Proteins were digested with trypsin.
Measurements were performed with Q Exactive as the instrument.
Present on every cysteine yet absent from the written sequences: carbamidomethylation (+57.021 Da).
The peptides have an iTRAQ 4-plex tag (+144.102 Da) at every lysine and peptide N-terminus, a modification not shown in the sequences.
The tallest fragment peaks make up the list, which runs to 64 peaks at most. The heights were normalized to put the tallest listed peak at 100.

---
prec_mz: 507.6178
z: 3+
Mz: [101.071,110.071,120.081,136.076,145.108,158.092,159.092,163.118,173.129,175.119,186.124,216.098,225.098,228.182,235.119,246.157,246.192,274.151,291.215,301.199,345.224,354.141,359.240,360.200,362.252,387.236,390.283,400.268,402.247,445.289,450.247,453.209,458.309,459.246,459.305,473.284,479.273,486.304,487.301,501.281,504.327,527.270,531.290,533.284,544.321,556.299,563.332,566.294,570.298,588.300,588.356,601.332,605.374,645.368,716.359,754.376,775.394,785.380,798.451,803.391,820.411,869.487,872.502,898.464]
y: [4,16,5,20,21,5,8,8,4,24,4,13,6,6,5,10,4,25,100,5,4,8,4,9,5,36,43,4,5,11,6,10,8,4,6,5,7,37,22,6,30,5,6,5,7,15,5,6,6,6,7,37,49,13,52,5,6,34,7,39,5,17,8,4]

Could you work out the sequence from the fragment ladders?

Precursor: m/z 507.6178; charge: 3+; neutral mass: 1519.832 Da.

y series (read from the C-terminus; start 19.018, water plus a proton):
y1 291.215: +272.197 = K(+144.10)
y2 390.283: +99.068 = V
y3 504.327: +114.044 = N
y4 605.374: +101.047 = T
The last y ion falls 915.46 short of MH+, which corresponds to residues left unassigned

b-ion series, N-terminus onward, starting at 1.007 (a proton):
b1 274.151: +273.144 = E with the terminal +144.10
b2 387.236: +113.085 = L/I
b3 486.304: +99.068 = V
b4 601.332: +115.028 = D
b5 716.359: +115.027 = D
b6 803.391: +87.032 = S

From b 803.391, y 605.374 and the neutral mass: 113.08 = L/I

The sequence assigned to this spectrum is ELVDDSITNVK, and its computed mass is 1519.834 Da. The masses do not tell L from I, so that choice is not read from the ladders.

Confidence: firm
Fragment annotation: 145.108 whole tag | 216.098 internal TN | 246.157 a1+ | 274.151 b1+ | 291.215 y1+ | 359.240 a2+ | 387.236 b2+ | 390.283 y2+ | 458.309 a3+ | 486.304 b3+ | 487.301 y3-NH3+ | 504.327 y3+ | 601.332 b4+ | 605.374 y4+ | 716.359 b5+ | 775.394 a6+ | 785.380 b6-H2O+ | 803.391 b6+ | 898.464 b7-H2O+